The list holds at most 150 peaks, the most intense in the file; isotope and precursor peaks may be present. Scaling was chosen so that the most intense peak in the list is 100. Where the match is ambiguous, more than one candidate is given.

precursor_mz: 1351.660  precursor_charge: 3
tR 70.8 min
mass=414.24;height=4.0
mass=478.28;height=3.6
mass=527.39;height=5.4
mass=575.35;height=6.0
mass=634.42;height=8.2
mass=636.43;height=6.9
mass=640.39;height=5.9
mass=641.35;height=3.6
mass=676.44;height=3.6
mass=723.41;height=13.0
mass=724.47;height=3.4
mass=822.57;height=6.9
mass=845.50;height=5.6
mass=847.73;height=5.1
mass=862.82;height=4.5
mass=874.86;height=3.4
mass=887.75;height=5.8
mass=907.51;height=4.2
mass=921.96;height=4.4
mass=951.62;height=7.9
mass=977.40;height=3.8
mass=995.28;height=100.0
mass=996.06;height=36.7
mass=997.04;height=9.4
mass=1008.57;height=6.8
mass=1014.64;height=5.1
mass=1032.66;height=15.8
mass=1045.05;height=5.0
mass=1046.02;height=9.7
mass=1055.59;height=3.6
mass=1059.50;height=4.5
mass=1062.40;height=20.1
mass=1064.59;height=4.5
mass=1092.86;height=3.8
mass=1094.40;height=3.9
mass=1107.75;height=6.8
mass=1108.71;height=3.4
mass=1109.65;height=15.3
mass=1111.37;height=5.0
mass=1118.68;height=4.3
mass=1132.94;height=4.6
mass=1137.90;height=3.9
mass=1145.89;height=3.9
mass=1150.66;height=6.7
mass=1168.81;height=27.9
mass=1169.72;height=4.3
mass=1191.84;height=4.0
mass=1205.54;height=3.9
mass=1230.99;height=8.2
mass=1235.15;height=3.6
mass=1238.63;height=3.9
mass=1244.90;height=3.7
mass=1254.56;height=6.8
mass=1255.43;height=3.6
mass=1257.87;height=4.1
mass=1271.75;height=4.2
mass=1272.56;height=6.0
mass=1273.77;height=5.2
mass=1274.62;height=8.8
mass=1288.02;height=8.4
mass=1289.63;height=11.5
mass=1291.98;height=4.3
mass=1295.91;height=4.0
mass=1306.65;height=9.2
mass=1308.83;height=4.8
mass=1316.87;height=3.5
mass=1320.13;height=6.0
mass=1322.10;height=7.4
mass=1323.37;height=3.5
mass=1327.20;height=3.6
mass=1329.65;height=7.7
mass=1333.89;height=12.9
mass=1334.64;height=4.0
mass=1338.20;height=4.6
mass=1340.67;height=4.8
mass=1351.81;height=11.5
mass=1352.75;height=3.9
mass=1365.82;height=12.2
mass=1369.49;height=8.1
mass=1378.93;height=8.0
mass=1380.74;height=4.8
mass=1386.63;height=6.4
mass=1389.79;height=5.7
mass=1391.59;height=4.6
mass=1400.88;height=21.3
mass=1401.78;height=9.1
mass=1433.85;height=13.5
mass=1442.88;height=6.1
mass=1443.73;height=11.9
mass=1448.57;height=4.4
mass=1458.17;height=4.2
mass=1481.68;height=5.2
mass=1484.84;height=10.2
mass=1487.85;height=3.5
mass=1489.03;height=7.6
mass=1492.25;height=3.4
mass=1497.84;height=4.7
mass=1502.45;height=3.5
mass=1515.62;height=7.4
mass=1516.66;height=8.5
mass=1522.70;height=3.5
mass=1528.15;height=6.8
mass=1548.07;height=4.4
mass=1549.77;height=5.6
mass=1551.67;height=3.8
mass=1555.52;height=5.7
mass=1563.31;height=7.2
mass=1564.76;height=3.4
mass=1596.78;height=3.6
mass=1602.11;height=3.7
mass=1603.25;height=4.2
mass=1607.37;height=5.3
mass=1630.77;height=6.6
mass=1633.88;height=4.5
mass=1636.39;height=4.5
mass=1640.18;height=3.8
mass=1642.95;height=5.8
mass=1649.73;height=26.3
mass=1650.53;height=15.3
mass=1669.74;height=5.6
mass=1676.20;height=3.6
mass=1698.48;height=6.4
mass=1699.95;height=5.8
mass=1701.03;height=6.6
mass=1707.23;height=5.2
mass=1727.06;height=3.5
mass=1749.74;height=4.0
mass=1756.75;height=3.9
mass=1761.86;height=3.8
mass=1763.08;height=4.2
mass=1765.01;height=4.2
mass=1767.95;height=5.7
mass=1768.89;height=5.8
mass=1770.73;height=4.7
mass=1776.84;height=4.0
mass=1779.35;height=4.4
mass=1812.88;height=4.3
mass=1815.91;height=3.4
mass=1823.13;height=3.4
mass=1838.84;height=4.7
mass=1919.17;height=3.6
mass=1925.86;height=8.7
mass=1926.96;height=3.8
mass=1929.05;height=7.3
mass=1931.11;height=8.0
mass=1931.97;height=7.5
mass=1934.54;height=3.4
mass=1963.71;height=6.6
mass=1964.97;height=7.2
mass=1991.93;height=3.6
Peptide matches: {"SVQVLIDGDKLPITYGAQ[+0.9840]DISAHDDGAYTGEVSGTMLSK": 0.85, "SVQVLIDGDKLPITYGAQDISAHDDGAYTGEVSGTMLSK as its M+1 isotope": 0.05}
The extra dalton could be deamidation or an isotope peak.
Mods: deamidation on Q18 | Chemical formula: C175H278N44O64S | Theoretical neutral mass: 4051.9572 Da | Intensity explained: 22% | Cleavages seen: 21 of 38 | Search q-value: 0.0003 | Measured neutral mass: 4051.958 Da | Order not fixed by the main ion series: S1-V4, G8-L11, P12-I13, A17-I20, G26-Y28, G34-T35, M36-K39
Labelled peaks (top candidate):
478.28 → y4
636.43 → y6
723.41 → y7
822.57 → y8
951.62 → y9
1008.57 → y10
1109.65 → y11
1400.88 → y14
1630.77 → y16
1767.95 → y17
1838.84 → y18
1925.86 → y19
1288.02 → y25++
1649.73 → y32++
414.24 → b4
527.39 → b5
640.39 → b6
1168.81 → b11
1378.93 → b13
1642.95 → b15
1699.95 → b16
724.47 → y7 isotope
1169.72 → b11 isotope
1401.78 → y14 isotope
1768.89 → y17 isotope
1926.96 → y19 isotope

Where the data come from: The sample analysed here came from Cutibacterium granulosum DSM 20700. Digested with trypsin. These are CID spectra acquired on Orbitrap Fusion Lumos. Fragment masses are of low resolution, good to about 0.5 m/z.